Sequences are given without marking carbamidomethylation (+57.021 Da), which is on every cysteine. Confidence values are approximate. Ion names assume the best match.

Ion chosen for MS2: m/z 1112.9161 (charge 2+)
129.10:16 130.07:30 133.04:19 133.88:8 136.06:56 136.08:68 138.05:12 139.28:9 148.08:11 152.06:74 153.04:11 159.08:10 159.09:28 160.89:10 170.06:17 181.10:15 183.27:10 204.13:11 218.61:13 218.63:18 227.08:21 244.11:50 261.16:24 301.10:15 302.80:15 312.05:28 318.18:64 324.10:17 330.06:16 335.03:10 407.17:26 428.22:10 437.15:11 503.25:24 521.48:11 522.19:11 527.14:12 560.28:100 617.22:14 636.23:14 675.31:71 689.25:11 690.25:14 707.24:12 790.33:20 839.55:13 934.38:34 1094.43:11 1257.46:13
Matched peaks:
129.10  y1-H2O
133.04  immonium C(cam)
136.08  immonium Y
159.08  internal GT
159.09  immonium W
204.13  y2
244.11  b2
261.16  y3
318.18  y4
324.10  internal YC
407.17  b3
503.25  y6
560.28  y7
675.31  y8
790.33  y9
934.38  y11
1094.43  y12
1257.46  y13
Match: WGYCGTGADYCGSDN[+0.9840]GGQGGGK
Certainty: 99%
Monoisotopic mass: 2223.8222 Da | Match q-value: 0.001 | Species: Planoprotostelium fungivorum | Precursor neutral mass: 2223.818 Da | Order not fixed by the main ion series: W1-G2, C4-D9, G12-S13, G17-Q18, G21-K22

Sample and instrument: Enzyme: trypsin. The spectra were recorded on Q Exactive HF.